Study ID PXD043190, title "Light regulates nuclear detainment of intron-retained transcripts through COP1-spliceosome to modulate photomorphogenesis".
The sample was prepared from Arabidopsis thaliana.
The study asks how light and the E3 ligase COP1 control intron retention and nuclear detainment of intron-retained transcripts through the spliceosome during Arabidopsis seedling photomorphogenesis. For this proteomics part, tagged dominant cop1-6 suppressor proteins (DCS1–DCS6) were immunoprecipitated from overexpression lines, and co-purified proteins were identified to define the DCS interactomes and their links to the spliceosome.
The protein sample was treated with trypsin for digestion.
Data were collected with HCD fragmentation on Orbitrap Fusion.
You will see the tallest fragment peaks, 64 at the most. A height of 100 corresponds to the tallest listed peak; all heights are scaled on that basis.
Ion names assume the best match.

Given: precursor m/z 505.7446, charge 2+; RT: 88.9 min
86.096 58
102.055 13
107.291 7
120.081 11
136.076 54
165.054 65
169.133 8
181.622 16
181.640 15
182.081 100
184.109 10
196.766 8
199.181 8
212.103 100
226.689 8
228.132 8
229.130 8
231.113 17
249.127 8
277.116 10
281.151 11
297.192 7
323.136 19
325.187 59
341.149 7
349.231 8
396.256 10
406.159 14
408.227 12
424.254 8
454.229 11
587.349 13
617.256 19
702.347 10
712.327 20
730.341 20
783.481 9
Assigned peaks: 86.096: L/I immonium | 102.055: a1 | 120.081: F immonium | 136.076: Y immonium | 182.081: y1 | 184.109: PN-CO internal | 212.103: PN internal | 228.132: NL internal | 249.127: a2 | 277.116: b2 | 281.151: y2 | 325.187: PNL internal | 406.159: b3 | 424.254: PNLV internal | 454.229: EPNL internal | 617.256: b5 | 702.347: a6 | 712.327: b6-H2O | 730.341: b6
Top candidate: EFEPNLVY
Confidence: 98%
PTMs: none | Chemical formula: C48H67N9O15 | Calculated mass: 1009.4757 Da | Matched intensity: 69% | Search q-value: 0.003 | Taxon: Arabidopsis thaliana | Termini: one end was not made by the enzyme